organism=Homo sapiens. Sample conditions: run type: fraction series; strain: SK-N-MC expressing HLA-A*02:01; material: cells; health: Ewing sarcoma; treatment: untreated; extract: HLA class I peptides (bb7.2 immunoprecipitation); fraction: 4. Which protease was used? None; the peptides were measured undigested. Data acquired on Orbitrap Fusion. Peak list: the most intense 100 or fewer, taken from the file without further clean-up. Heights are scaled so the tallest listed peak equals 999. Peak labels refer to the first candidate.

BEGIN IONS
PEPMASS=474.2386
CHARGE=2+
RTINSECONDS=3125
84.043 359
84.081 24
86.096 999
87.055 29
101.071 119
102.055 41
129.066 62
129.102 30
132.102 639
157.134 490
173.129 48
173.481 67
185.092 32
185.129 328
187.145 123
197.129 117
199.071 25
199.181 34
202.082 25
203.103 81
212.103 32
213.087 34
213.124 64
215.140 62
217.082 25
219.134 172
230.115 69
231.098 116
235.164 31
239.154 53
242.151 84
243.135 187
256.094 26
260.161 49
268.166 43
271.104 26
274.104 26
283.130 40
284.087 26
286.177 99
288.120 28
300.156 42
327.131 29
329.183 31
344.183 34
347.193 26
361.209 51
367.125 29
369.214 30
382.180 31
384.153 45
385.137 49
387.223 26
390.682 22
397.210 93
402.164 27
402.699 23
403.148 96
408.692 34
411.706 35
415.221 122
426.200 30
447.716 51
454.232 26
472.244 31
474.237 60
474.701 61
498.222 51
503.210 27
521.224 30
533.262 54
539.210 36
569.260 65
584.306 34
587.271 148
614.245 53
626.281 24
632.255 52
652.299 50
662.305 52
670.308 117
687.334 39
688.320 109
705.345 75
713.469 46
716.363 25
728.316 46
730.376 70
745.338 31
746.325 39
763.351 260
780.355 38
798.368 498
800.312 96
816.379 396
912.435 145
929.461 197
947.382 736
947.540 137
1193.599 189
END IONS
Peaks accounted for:
- 132.102: y1 +L
- 260.161: y2 +Q
- 361.209: y3 +T
- 533.262: y5 +GD
- 662.305: y6 +E
- 763.351: y7 +T
- 185.129: b2 +AL
- 286.177: b3 +T
- 415.221: b4 +E
- 472.244: b5 +G
- 587.271: b6 +D
- 688.320: b7 +T
- 816.379: b8 +Q
- 242.151: y2-18
- 243.135: y2-17
- 344.183: y3-17
- 745.338: y7-18
- 746.325: y7-17
- 268.166: b3-18
- 397.210: b4-18
- 454.232: b5-18
- 569.260: b6-18
- 670.308: b7-18
- 798.368: b8-18
- 157.134: a2
- 387.223: a4
- 474.237: precursor(2+)
- 187.145: internal LT-28
- 197.129: internal LT-18
- 199.071: internal DT-18
- 203.103: internal TE-28
- 212.103: internal TQ-18
- 213.087: internal TE-18
- 215.140: internal LT
- 217.082: internal DT
- 230.115: internal TQ
- 231.098: internal TE
- 256.094: internal GDT-18
- 274.104: internal GDT
- 288.120: internal TEG
- 402.164: internal GDTQ
- 403.148: internal TEGD
- 84.043: Imm-E-18
- 86.096: Imm-L/I
- 101.071: Imm-Q
- 102.055: Imm-E
Proposed sequence: ALTEGDTQL
Posterior probability: 99%
Modifications: none
Theoretical neutral mass: 946.4607 Da
Mass error: +2.0 ppm
Matched intensity: 65%
Protein match: Twisted gastrulation protein homolog 1 (TWSG1, Q9GZX9)
Order taken from the database: A1-L2